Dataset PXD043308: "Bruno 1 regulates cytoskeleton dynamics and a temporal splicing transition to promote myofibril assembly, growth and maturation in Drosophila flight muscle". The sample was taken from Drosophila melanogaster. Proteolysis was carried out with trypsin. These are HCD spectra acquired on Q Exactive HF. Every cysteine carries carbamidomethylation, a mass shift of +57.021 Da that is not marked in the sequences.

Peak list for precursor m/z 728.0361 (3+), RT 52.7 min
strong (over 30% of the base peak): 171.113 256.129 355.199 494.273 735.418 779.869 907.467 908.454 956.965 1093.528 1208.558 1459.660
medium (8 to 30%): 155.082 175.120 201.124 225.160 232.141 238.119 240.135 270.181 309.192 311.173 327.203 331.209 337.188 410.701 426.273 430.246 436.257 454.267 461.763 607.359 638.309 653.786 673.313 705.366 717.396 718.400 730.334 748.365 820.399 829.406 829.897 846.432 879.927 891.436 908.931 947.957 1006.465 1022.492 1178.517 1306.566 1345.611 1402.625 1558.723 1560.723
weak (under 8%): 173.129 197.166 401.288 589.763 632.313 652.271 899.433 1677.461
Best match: GIVPGTVVGGHDADGDQIYVGR
Confidence: firm, 99%
Also possible: n/a
Molecular formula: C94H148N28O32
Theoretical neutral mass: 2181.0814 Da
Mass error: +2.3 ppm
Bond coverage: 17 of 21
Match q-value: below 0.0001
Source protein: RE03883p (Dmel\CG13321, Q7JZZ3)
Position in protein: 155-176
Species: Drosophila melanogaster
Measured neutral mass: 2181.086 Da
Marked peaks: 175.120 (y1) | 232.141 (y2) | 331.209 (y3) | 494.273 (y4) | 607.359 (y5) | 735.418 (y6) | 907.467 (y8) | 1022.492 (y9) | 1093.528 (y10) | 1208.558 (y11) | 1345.611 (y12) | 673.313 (y12++) | 1459.660 (y14) | 730.334 (y14++) | 1558.723 (y15) | 779.869 (y15++) | 829.406 (y16++) | 879.927 (y17++) | 956.965 (y19++) | 638.309 (y19+++) | 171.113 (b2) | 270.181 (b3) | 820.399 (y16-H2O++) | 899.433 (y18-H2O++) | 947.957 (y19-H2O++) | 155.082 (int. PG) | 173.129 (int. TV-CO) | 201.124 (int. TV) | 238.119 (int. PGT-H2O) | 256.129 (int. PGT) | 355.199 (int. VPGT) | 454.267 (int. PGTVV)